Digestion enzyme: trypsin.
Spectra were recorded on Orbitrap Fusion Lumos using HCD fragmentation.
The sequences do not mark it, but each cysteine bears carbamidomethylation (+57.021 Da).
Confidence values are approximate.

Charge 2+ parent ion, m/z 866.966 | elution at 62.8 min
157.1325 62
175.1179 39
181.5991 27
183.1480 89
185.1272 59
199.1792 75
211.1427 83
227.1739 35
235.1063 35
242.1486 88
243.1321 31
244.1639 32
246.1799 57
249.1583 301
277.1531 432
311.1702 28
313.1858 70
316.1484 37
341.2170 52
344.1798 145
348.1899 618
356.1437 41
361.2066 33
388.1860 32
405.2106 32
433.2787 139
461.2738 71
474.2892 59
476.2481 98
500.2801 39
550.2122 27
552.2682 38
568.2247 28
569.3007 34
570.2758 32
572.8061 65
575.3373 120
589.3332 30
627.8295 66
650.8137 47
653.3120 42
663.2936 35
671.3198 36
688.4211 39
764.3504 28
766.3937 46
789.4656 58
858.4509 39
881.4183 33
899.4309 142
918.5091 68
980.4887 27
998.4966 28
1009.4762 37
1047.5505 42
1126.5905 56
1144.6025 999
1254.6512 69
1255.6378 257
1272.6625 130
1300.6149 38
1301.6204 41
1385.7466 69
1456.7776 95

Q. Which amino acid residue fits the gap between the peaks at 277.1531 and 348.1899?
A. Delta = 71.0368; match: alanine (A) (residue mass 71.0371).

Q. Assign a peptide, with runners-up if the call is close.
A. LYAIQPEETLTLDVK (near certain)

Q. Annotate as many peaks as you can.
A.
- y2, 246.18
- y3, 361.21
- y4, 474.29
- y5, 575.34
- y6, 688.42
- y7, 789.47
- y8, 918.51
- y9, 1047.55
- y10, 1144.60
- y10(2+), 572.81
- y11, 1272.66
- y12, 1385.75
- y13, 1456.78
- b2, 277.15
- b3, 348.19
- b4, 461.27
- b5, 589.33
- y3-NH3, 344.18
- y10-H2O, 1126.59
- y11-H2O, 1254.65
- y11-NH3, 1255.64
- y11-H2O(2+), 627.83
- a2, 249.16
- a4, 433.28
- prec-NH3(2+), 858.45
- AI-CO internal, 157.13
- AI internal, 185.13
- YA internal, 235.11
- IQ internal, 242.15
- AIQ internal, 313.19
- PEE internal, 356.14
- YAIQ internal, 476.25
- PEETL internal, 570.28
- PEETLT internal, 671.32

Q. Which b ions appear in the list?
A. b2, b3, b4 and b5.

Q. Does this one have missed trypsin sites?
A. None were missed.

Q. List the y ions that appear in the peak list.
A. y2, y3, y4, y5, y6, y7, y8, y9, y10, y11, y12 and y13.